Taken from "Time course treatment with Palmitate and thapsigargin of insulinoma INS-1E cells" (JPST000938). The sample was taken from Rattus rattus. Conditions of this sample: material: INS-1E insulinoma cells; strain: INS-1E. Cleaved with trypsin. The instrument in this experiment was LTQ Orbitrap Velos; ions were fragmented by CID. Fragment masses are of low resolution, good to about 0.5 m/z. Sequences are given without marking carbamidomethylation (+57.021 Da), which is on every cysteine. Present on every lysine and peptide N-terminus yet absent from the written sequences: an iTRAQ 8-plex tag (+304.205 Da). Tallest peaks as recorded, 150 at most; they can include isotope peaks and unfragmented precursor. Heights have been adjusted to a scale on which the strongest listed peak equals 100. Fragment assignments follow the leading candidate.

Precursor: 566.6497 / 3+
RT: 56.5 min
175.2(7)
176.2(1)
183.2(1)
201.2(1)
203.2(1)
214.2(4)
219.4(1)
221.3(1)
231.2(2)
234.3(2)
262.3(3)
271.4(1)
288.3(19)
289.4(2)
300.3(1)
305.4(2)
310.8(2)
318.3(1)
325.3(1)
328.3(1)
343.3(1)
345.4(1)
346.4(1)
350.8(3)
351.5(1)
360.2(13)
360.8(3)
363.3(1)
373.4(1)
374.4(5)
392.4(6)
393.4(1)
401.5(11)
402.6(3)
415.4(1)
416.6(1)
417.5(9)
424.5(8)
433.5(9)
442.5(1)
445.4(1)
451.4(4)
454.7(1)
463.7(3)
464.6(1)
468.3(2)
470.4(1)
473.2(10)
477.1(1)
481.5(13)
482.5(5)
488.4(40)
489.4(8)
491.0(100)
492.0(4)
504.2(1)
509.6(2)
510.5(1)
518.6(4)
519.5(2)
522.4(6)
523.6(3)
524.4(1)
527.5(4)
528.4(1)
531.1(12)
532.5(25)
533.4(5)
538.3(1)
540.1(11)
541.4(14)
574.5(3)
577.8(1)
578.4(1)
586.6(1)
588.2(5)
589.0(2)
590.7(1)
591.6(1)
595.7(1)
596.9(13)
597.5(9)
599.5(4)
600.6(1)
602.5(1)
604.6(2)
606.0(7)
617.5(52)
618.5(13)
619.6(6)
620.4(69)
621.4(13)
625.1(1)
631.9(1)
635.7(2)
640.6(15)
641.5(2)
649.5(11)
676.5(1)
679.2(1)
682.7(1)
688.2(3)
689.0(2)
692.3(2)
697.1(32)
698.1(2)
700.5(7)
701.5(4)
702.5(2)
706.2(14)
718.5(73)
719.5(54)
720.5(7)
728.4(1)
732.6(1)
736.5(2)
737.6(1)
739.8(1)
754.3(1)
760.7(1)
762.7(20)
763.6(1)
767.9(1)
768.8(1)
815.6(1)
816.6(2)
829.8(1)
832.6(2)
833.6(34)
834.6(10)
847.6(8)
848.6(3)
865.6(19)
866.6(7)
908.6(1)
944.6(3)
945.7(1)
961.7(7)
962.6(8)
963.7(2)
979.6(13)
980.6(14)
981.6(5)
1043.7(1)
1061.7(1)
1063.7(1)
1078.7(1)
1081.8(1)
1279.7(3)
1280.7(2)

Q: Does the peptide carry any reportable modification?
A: No reportable modification.

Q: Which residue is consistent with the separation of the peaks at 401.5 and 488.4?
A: The step is 86.9; serine (S) has residue mass 87.0 and matches it.

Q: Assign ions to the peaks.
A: 175.2 y1, 288.3 y2, 401.5 y3, 488.4 y4, 617.5 y5, 718.5 y6, 865.6 y7, 433.5 y7 2+, 979.6 y8, 540.1 y9 2+, 392.4 b1, 620.4 b3, 833.6 b5, 417.5 b5 2+, 980.6 b6, 491.0 b6 2+, 541.4 b7 2+, 606.0 b8 2+, 649.5 b9 2+, 706.2 b10 2+, 762.7 b11 2+, 599.5 y5-H2O, 700.5 y6-H2O, 350.8 y6-H2O 2+, 847.6 y7-H2O, 961.7 y8-H2O, 481.5 y8-H2O 2+, 531.1 y9-H2O 2+, 816.6 b5-NH3, 532.5 b7-H2O 2+, 596.9 b8-H2O 2+, 1279.7 b9-H2O, 640.6 b9-H2O 2+, 697.1 b10-H2O 2+, 962.6 b6-H2O or y8-NH3, 393.4 b1 isotope, 402.6 y3 isotope, 489.4 y4 isotope, 600.6 y5-H2O isotope, 618.5 y5 isotope, 621.4 b3 isotope, 834.6 b5 isotope, 848.6 y7-H2O isotope, 866.6 y7 isotope, 981.6 b6 isotope, 1280.7 b9-H2O isotope

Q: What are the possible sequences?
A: SVEVNFTESLLR (almost certain, 99%)

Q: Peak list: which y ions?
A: y1, y2, y3, y4, y5, y6, y7, y8 and y9.